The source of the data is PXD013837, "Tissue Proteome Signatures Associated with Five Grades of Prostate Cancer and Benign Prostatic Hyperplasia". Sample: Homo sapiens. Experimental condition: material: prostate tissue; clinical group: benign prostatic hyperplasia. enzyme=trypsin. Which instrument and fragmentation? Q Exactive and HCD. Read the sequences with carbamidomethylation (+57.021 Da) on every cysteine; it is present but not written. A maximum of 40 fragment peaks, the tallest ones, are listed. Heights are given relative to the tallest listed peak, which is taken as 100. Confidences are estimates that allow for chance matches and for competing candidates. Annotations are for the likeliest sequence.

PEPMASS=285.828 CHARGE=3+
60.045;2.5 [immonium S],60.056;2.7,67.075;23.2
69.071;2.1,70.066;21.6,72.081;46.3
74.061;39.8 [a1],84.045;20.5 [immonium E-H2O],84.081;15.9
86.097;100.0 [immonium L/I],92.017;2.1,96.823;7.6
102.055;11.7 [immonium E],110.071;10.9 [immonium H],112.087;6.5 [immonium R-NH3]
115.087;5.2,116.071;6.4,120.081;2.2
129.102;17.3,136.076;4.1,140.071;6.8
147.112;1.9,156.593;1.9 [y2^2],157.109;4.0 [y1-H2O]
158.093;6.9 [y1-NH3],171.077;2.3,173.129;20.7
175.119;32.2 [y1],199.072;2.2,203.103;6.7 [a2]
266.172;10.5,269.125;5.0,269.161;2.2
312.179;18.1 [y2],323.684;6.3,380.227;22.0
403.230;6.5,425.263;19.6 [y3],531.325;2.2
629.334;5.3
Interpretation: TESIIHR (confidence 60%)